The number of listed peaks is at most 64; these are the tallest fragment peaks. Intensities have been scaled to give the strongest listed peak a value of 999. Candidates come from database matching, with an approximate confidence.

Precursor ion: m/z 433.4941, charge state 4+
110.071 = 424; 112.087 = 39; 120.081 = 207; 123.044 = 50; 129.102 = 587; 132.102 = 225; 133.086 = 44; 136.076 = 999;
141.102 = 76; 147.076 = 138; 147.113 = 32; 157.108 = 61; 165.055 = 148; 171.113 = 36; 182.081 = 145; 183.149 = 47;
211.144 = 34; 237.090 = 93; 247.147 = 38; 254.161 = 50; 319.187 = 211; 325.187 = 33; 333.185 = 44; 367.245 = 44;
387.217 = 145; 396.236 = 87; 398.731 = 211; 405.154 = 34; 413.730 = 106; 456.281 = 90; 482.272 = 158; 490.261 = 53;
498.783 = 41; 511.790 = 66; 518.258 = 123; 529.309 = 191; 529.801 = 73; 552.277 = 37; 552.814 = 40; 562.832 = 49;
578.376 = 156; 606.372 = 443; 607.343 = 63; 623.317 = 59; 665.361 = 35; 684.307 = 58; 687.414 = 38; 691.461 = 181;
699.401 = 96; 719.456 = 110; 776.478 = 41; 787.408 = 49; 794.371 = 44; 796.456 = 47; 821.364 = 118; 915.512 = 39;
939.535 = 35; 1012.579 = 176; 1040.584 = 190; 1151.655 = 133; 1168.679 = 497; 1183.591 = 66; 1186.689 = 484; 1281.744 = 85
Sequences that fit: {"RVMMVAKKFLDAGHK": 0.90}
Error: -0.6 ppm
Explained intensity: 26%
Backbone bonds with an ion: 5 of 14
Protein match: Protein disulfide-isomerase A3 (PDIA3, P30101)
Organism: Homo sapiens
Measured neutral mass: 1729.947 Da
Assignments: imm. H 110.071; imm. R-NH3 112.087; b2-NH3^2 120.081; y1-H2O 129.102; y1 147.113; b3 387.217; a4 490.261; b4 518.258; y6-NH3 623.317; y7 787.408; y8 915.512; b10-H2O 1186.689
Probable second peptide in the scan: RPIDTSRLTKI/3 at m/z 433.93, with y1 132.102; b2 254.161; b3 367.245; b4 482.272; b8 939.535; b9 1040.584; b10 1168.679

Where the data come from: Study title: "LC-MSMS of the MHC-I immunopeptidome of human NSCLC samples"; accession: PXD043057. Taxon: Homo sapiens. Sample details: material: lung tumor tissue; clinical group: non-small cell lung carcinoma; extract: MHC class I immunoprecipitation (W6/32), eluted peptides. Digestion: none; peptides measured without protease treatment. The mass spectrometer was orbitrap.